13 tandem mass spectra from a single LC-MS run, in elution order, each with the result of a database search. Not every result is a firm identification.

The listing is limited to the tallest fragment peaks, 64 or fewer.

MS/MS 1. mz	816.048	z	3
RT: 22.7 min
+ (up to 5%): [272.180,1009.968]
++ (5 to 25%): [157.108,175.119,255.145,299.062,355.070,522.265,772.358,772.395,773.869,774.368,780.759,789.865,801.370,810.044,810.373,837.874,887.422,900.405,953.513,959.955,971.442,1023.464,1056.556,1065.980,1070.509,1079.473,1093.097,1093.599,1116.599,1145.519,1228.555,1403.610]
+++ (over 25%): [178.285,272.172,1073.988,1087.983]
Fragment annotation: y1-H2O (157.108) | y1 (175.119) | y2-NH3 (255.145) | y2 (272.172) | y10^2+ (522.265) | y8 (772.395) | y15^2+ (773.869) | y15^2+ iso1 (774.368) | parent-H2O^3+ (810.044) | parent-NH3^3+ (810.373) | b14^2+ (837.874) | y9 (887.422) | b7 (900.405) | b8 (971.442) | b19^2+ (1023.464) | b9 (1070.509) | b20-NH3^2+ (1079.473) | b20^2+ (1087.983) | y21^2+ (1145.519) | y12-NH3 (1228.555) | b12 (1403.610)
Interpretation: RENELEEAVMSDRDTGAAAEPR - strong
PTMs: none
Explained intensity: 65%
Bonds covered: 10 of 21
Protein's organism: Escherichia coli
Order not fixed by the main ion series: E2-E7, M10-D12, T15-A19

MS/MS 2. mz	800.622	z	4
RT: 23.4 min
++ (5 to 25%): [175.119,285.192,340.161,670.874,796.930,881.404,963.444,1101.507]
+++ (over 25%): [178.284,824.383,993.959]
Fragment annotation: y1 (175.119) | internal-PQN (340.161) | y14^2+ (824.383) | y15^2+ (881.404) | y8 (963.444) | y17^2+ (993.959)
Interpretation: QVLC[+57.0215]YDGYLTPQNPANQHHC[+57.0215]IGASYHR - weak

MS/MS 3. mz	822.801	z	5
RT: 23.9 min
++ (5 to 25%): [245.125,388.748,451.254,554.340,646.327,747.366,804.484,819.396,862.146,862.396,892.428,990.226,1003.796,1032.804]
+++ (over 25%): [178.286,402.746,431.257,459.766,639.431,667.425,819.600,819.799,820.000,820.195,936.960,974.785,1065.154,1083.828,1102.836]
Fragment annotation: y2-NH3 (245.125) | b7^2+ (402.746) | b8^2+ (431.257) | b9-NH3^2+ (451.254) | b9^2+ (459.766) | b5 (554.340) | a6 (639.431) | y8 (646.327) | b6 (667.425) | b7 (804.484) | parent-NH3^5+ (819.396) | parent-NH3^5+ iso1 (819.600) | parent-NH3^5+ iso2 (819.799) | parent-NH3^5+ iso3 (820.000) | y32^3+ (1083.828) | y33^3+ (1102.836)
Interpretation: RVLGQLHGGPSSC[+57.0215]SATGTNRSDQYGRVFTSWTGGGAAASR - weak

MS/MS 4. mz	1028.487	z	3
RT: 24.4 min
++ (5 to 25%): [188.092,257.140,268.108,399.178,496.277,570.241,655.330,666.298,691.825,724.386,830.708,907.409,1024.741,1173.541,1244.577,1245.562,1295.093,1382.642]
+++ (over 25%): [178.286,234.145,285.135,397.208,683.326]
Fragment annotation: y2 (234.145) | a2 (257.140) | b2 (285.135) | y3 (397.208) | b3 (399.178) | y4 (496.277) | b5 (570.241) | a6 (655.330) | b6-NH3 (666.298) | b6 (683.326) | y6 (724.386) | y10 (1173.541) | y11 (1244.577)
Interpretation: FHNGNLPLHENGMQIHAYNGDEVVYSK - strong
PTMs: none
Explained intensity: 58%
Bonds covered: 10 of 26
Protein's organism: Escherichia coli
Order not fixed by the main ion series: F1-H2, G4-N5, P7-H16, Y18-D21, E22-V23, S26-K27

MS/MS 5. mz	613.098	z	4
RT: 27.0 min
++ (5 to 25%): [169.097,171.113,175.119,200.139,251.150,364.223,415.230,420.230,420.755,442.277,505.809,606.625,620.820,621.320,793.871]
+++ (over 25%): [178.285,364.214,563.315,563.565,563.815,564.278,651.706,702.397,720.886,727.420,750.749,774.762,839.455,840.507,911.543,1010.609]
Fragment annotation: internal-AP (169.097) | internal-AV (171.113) | b2 (200.139) | y7^2+ (364.214) | y4 (415.230) | y8^2+ (420.755) | y10^2+ (505.809) | y21^4+ (563.315) | y21^4+ iso1 (563.565) | y21^4+ iso2 (563.815) | y18^3+ (651.706) | y7 (727.420) | y21^3+ (750.749) | y8 (840.507) | y9 (911.543) | y10 (1010.609)
Interpretation: KAPAEPQRYDAVLVAIGRVPNGK - strong
PTMs: none
Explained intensity: 58%
Bonds covered: 7 of 22
Protein's organism: Escherichia coli
Order not fixed by the main ion series: K1-A2, P3-E5, P6-L13, G17-V19, P20-K23

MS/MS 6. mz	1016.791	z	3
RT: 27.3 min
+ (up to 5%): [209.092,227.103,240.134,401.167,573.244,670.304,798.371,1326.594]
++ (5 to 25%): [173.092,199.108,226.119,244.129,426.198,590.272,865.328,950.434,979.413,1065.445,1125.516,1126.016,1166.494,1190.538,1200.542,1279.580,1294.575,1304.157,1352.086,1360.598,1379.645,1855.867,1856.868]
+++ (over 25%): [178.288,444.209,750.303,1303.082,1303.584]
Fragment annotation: a2 (173.092) | internal-PT (199.108) | internal-PE-H2O (209.092) | internal-PE (227.103) | internal-KD (244.129) | b4-H2O (426.198) | b4 (444.209) | y5-NH3 (573.244) | y5 (590.272) | b6 (670.304) | y6 (750.303) | y7 (865.328) | y9 (1065.445) | y20^2+ (1125.516) | y10 (1166.494) | b11 (1200.542) | y11 (1279.580) | y23-NH3^2+ (1294.575) | y23^2+ (1303.082) | y23^2+ iso1 (1303.584) | y24-NH3^2+ (1352.086) | y24^2+ (1360.598)
Interpretation: AEKDPEEGGMRPNQMVLTSIDC[+57.0215]PTC[+57.0215]GR - strong
PTMs: carbamidomethylation on C22 and carbamidomethylation on C25
Explained intensity: 74%
Bonds covered: 11 of 26
Protein's organism: Escherichia coli
Order not fixed by the main ion series: A1-K3, P5-E6, G8-R11, P12-V16, S19-I20, P23-R27

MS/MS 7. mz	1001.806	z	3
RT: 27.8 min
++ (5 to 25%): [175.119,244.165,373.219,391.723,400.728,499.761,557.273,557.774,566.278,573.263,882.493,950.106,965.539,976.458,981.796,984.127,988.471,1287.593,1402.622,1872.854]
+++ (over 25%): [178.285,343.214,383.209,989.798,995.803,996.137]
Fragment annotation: y1 (175.119) | y5^2+ (343.214) | y3 (373.219) | y6-H2O^2+ (391.723) | y6^2+ (400.728) | y8-H2O^2+ (499.761) | y9-H2O^2+ (557.273) | y9-H2O^2+ iso1 (557.774) | y9^2+ (566.278) | b5 (573.263) | parent-H2O^3+ (995.803) | parent-NH3^3+ (996.137) | b11 (1287.593) | b12 (1402.622) | b16 (1872.854)
Interpretation: TERGEPQINFDDIELDDTDDRRPTR - strong
PTMs: none
Explained intensity: 51%
Bonds covered: 8 of 24
Protein's organism: Escherichia coli
Order not fixed by the main ion series: T1-E5, P6-D11, I13-D16, D17-D19, P23-T24

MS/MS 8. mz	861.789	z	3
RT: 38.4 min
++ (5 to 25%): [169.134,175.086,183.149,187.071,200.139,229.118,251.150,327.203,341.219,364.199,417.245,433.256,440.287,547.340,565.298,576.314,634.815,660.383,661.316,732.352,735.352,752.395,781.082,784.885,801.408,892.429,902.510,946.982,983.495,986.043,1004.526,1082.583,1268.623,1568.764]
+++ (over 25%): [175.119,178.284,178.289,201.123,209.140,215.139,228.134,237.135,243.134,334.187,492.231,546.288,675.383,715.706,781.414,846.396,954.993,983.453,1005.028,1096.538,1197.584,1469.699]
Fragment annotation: y1 (175.119) | internal-AD (187.071) | internal-VH-CO (209.140) | a2 (215.139) | internal-VAG (228.134) | internal-VH (237.135) | b2 (243.134) | internal-LH (251.150) | internal-VAGV (327.203) | internal-PVH (334.187) | internal-AGVL (341.219) | y3 (417.245) | internal-PVHV (433.256) | y8^2+ (492.231) | y4 (546.288) | b5 (576.314) | y11^2+ (634.815) | y5 (661.316) | b6 (675.383) | y6 (732.352) | y13^2+ (735.352) | y22^3+ (781.082) | y22^3+ iso1 (781.414) | y14^2+ (784.885) | y7 (846.396) | b9 (902.510) | y18^2+ (954.993) | y8 (983.453) | y19^2+ (1004.526) | y19^2+ iso1 (1005.028) | y9 (1096.538) | y10 (1197.584) | y11 (1268.623) | y13 (1469.699) | y14 (1568.764)
Interpretation: LEPVHVAGVLVSNATLHNADEIER - very strong
PTMs: none
Explained intensity: 66%
Bonds covered: 16 of 23
Protein's organism: Escherichia coli
Order not fixed by the main ion series: L1-E2, P3-H5, A7-V9, S12-N13, I22-E23

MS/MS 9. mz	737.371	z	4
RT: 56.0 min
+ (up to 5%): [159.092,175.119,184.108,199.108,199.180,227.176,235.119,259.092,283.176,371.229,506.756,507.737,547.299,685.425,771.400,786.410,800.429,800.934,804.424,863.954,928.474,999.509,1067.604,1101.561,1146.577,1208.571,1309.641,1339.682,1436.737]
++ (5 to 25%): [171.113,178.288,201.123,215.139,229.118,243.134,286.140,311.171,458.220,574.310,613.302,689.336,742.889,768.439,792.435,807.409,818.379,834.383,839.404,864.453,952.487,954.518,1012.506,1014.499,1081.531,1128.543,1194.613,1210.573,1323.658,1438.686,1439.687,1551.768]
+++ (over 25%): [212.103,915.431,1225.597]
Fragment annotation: b2 (171.113) | y1 (175.119) | internal-PN-CO (184.108) | internal-LD-CO (201.123) | internal-PN (212.103) | internal-IE-CO (215.139) | internal-LD (229.118) | internal-PH (235.119) | internal-IE (243.134) | internal-EE (259.092) | b3 (286.140) | internal-PNV (311.171) | y7^2+ (458.220) | internal-PHVVN (547.299) | y4 (574.310) | y10^2+ (613.302) | y5 (689.336) | y6 (818.379) | y7 (915.431) | y8 (1014.499) | y9 (1128.543) | y10-NH3 (1208.571) | y10 (1225.597) | b23-NH3^2+ (1309.641)
Interpretation: GLDIEELPHVVNYELPNVPEDYVHR - strong
PTMs: none
Explained intensity: 61%
Bonds covered: 10 of 24
Protein's organism: Escherichia coli
Order not fixed by the main ion series: G1-L2, I4-L15, Y22-H24

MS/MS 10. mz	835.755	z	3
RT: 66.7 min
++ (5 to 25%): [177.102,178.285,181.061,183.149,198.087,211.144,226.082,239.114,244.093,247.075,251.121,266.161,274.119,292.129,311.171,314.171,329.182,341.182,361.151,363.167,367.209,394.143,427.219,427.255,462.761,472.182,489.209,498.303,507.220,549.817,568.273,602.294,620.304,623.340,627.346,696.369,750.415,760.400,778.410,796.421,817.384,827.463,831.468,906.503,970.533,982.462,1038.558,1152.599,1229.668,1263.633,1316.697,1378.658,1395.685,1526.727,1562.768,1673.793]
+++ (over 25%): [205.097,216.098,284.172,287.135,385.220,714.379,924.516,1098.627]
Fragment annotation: b2-H2O (198.087) | b2 (216.098) | b3 (287.135) | internal-VDV (314.171) | internal-DVVL (427.255) | y11^2+ (549.817) | y8 (831.468) | y11 (1098.627) | y12 (1229.668) | y13 (1316.697) | y15 (1562.768)
Interpretation: TNAVDVVLMDMSMPGIGGLEATRK - strong
PTMs: none
Explained intensity: 24%
Bonds covered: 7 of 23
Protein's organism: Escherichia coli
Order not fixed by the main ion series: T1-N2, V4-M9, D10-M11, P14-I16, G17-K24

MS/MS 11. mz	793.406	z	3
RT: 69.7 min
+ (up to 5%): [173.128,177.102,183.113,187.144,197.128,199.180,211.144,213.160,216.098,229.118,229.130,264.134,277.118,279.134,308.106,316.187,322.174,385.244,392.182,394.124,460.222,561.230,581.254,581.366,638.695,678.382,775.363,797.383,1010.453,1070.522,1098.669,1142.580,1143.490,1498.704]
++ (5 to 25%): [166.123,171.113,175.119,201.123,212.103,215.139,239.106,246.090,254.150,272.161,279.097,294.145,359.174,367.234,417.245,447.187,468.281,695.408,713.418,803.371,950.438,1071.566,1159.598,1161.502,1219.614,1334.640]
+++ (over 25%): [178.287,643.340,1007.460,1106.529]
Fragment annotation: b2 (171.113) | y1 (175.119) | internal-TI-CO (187.144) | internal-TI-H2O (197.128) | internal-DL-CO (201.123) | internal-NP (212.103) | internal-LV (213.160) | internal-TI (215.139) | internal-DL (229.118) | b3-H2O (254.150) | b3 (272.161) | internal-YD (279.097) | internal-FC[+57.0215] (308.106) | internal-TIT (316.187) | y5^2+ (322.174) | b4-H2O (367.234) | b4 (385.244) | internal-YDL (392.182) | y3 (417.245) | internal-PAYD (447.187) | b5-H2O (468.281) | b6-H2O (581.366) | y5 (643.340) | b7-H2O (695.408) | b7 (713.418) | y6 (803.371) | y7 (950.438) | y8 (1007.460) | y9 (1106.529) | b11-NH3 (1142.580) | b11 (1159.598) | y10 (1219.614) | y11 (1334.640)
Interpretation: VATITLNPAYDLVGFC[+57.0215]PEIER - very strong
PTMs: carbamidomethylation on C16
Explained intensity: 70%
Bonds covered: 13 of 20
Protein's organism: Escherichia coli
Order not fixed by the main ion series: V1-A2, T5-N7, P8-Y10, P17-E18, I19-E20

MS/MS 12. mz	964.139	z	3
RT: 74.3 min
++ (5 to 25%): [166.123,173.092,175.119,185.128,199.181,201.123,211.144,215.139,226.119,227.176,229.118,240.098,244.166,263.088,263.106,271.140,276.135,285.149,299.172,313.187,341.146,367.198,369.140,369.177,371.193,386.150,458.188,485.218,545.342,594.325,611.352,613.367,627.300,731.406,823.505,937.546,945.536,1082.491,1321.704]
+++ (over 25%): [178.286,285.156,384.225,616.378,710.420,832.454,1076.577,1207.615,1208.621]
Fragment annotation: y1 (175.119) | internal-IT (215.139) | internal-MM (263.088) | b3 (285.156) | internal-AVQ (299.172) | b4-NH3 (367.198) | b4 (384.225) | internal-QVDD (458.188) | y5 (545.342) | b7-NH3 (594.325) | b7 (611.352) | y6 (616.378) | b8 (710.420) | y7 (731.406) | y8 (832.454) | b10 (937.546) | y9 (945.536) | y10 (1076.577) | y19-NH3^2+ (1082.491) | y11 (1207.615) | y11 iso1 (1208.621)
Interpretation: NGLVVGAVQVDDC[+57.0215]DQIMMITDAGTLVR - very strong
PTMs: carbamidomethylation on C13
Explained intensity: 56%
Bonds covered: 13 of 26
Protein's organism: Escherichia coli
Order not fixed by the main ion series: N1-L3, V5-A7, Q9-V10, D11-I16, G23-V26

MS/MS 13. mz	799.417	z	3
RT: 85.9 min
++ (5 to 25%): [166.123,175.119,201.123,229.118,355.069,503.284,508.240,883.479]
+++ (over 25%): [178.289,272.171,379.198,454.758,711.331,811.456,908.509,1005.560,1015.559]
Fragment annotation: internal-DL-CO (201.123) | internal-DL (229.118) | b4-H2O (379.198) | y8^2+ (454.758) | y9^2+ (503.284) | b5-H2O (508.240) | b7 (711.331) | y7 (811.456) | y8 (908.509) | y9 (1005.560)
Interpretation: [-17.0265]-QALTEQGYYLQLPPPPEDLLK - weak

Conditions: Sample species: Escherichia coli. The sample: run type: fraction series; strain: K12; material: affinity pull-down eluate from cell lysate; genotype: SPA-tagged nusG; treatment: anti-FLAG pull-down, bait NusG; extract: sulfo-SDA crosslinked tryptic peptides, peptide size exclusion fraction; fraction: SEC fraction 07. Enzymatic digestion was performed using trypsin. Spectrometer: Orbitrap Fusion Lumos.